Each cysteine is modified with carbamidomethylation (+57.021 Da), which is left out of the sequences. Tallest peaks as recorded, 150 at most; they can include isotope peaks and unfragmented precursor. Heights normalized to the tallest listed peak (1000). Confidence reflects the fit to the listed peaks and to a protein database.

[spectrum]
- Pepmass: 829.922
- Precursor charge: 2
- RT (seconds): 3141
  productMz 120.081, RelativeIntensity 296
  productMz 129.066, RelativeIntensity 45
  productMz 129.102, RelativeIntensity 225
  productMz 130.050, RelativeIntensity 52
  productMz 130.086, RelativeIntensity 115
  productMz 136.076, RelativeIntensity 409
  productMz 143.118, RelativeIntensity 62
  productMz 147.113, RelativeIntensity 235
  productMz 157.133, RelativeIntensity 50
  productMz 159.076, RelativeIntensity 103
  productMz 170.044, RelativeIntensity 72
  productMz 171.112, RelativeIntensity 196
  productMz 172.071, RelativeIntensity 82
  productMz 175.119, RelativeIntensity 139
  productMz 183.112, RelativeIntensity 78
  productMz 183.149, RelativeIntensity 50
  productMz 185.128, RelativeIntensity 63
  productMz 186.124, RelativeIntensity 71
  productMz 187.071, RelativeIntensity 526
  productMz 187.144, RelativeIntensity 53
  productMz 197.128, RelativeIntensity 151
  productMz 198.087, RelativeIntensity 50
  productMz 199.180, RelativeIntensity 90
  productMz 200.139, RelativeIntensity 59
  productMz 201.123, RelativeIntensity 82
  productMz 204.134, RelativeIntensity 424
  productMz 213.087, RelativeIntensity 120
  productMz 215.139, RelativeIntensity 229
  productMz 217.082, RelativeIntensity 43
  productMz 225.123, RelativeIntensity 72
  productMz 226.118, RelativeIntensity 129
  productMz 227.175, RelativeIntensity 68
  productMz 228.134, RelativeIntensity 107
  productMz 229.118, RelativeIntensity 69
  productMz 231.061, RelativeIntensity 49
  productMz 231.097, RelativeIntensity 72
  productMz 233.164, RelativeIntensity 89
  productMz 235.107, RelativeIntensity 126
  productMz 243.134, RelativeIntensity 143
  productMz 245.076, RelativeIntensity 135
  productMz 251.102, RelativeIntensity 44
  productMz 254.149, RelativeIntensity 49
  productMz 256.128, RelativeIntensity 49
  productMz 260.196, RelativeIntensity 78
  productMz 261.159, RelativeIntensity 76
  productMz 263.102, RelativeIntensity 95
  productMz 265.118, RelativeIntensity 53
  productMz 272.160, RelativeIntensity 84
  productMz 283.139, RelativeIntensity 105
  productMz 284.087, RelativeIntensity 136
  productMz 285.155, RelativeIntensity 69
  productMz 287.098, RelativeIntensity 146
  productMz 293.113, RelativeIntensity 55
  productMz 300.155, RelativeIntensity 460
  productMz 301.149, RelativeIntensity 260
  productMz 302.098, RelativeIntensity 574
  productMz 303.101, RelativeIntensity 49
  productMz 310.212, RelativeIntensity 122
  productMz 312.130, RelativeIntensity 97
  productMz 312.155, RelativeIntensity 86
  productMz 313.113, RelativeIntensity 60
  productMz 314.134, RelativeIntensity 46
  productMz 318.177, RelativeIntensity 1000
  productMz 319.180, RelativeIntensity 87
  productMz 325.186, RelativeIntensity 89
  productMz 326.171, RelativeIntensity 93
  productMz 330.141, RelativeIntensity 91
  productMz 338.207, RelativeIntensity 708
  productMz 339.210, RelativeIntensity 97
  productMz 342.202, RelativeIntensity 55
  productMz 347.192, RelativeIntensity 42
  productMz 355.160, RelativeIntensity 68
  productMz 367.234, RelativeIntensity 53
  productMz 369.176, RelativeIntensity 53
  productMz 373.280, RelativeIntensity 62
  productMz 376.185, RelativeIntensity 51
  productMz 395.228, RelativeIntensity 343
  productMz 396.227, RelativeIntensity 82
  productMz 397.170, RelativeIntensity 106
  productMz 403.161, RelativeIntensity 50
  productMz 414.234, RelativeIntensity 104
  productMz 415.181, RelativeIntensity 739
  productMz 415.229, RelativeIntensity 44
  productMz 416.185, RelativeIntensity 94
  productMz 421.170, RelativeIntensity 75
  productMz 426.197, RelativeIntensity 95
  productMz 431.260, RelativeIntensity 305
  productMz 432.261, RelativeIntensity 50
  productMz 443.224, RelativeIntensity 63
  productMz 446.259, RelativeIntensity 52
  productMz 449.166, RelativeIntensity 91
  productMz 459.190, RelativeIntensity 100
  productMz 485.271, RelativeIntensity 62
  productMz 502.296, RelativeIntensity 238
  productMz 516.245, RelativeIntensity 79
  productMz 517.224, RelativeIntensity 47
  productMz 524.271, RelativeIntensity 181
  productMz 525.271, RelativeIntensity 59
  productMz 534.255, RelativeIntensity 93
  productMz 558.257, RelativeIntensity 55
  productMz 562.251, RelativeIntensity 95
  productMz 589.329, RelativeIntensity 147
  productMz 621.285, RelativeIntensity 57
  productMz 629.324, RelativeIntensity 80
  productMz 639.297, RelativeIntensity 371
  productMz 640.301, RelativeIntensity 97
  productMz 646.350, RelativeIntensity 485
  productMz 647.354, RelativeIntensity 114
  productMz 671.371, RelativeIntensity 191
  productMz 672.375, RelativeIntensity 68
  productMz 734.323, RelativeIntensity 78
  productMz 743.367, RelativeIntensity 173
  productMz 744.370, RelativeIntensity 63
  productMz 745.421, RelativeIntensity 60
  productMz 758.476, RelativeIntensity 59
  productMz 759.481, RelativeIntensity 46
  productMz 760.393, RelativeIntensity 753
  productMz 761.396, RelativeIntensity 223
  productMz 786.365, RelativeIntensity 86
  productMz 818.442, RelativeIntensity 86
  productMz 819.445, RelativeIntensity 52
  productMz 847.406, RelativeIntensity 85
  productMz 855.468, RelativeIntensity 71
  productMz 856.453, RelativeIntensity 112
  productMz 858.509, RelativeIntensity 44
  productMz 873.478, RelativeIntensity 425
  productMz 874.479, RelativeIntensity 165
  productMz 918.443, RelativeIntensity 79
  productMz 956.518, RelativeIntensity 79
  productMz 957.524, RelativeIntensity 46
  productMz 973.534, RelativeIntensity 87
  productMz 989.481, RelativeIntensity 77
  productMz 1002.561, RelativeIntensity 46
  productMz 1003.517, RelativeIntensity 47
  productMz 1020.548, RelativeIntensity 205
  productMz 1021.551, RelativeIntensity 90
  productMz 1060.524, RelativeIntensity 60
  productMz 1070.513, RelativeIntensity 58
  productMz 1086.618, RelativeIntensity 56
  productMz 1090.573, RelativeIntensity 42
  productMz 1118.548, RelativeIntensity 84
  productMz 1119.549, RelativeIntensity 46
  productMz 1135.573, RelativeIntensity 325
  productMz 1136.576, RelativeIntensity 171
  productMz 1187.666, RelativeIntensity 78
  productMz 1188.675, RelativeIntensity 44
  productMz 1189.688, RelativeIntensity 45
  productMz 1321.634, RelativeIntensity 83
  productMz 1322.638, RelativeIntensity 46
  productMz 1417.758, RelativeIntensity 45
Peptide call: [Gln->pyro-Glu]-QILGEDFLNGSAINGK (very high)
Formula: C73H115N19O25
Explained intensity: 72%
Cleavages seen: 14 of 15
Source protein: Extracellular solute-binding protein family 1 (Cst_c26520, L7VS50)
Position in protein: 148-163
Measured neutral mass: 1657.829 Da
Peak assignments:
immonium F	120.081
y1-H2O	129.102
y1-NH3	130.086
internal LG-CO	143.118
y1	147.113
internal AI-CO	157.133
internal SA	159.076
internal LG	171.112
internal NG	172.071
internal AI	185.128
y2-H2O	186.124
internal GE	187.071
a2	197.128
internal IL-CO	199.180
internal LN-CO	200.139
y2	204.134
internal ED-CO	217.082
b2	225.123
internal IL	227.175
internal LN	228.134
internal FL-CO	233.164
internal DF-CO	235.107
internal ED	245.076
internal SAI-H2O	254.149
internal FL	261.159
internal DF	263.102
internal SAI	272.160
internal GED-H2O	284.087
internal LNG	285.155
internal LGE	300.155
y3-NH3	301.149
internal GED	302.098
internal GED M+1	303.101
a3	310.212
y3	318.177
y3 M+1	319.180
internal NGSA	330.141
b3	338.207
b3 M+1	339.210
a4	367.234
internal DFL	376.185
b4	395.228
b4 M+1	396.227
y4-NH3	414.234
internal LGED	415.181
internal LGED M+1	416.185
y4	431.260
y4 M+1	432.261
internal GEDF	449.166
y5-NH3	485.271
y5	502.296
b5	524.271
b5 M+1	525.271
y6	589.329
b6-H2O	621.285
y7-NH3	629.324
b6	639.297
b6 M+1	640.301
y7	646.350
y7 M+1	647.354
y8-NH3	743.367
y8-NH3 M+1	744.370
y8	760.393
y8 M+1	761.396
b7	786.365
y9-H2O	855.468
y9-NH3	856.453
y9	873.478
y9 M+1	874.479
y10-NH3	1003.517
y10	1020.548
y10 M+1	1021.551
b10	1070.513
y11-NH3	1118.548
y11-NH3 M+1	1119.549
y11	1135.573
y11 M+1	1136.576
y13	1321.634
y13 M+1	1322.638

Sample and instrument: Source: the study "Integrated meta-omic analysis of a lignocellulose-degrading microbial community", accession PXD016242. Experimental condition: organism: SEM1b microbial consortium (Ruminiclostridium thermocellum, Coprothermobacter proteolyticus, Methanothermobacter thermautotrophicus and others); material: cells from culture; medium: spruce cellulose medium; time: 18 h. The enzyme used for digestion was trypsin. The instrument was Q Exactive, and the fragmentation method was HCD.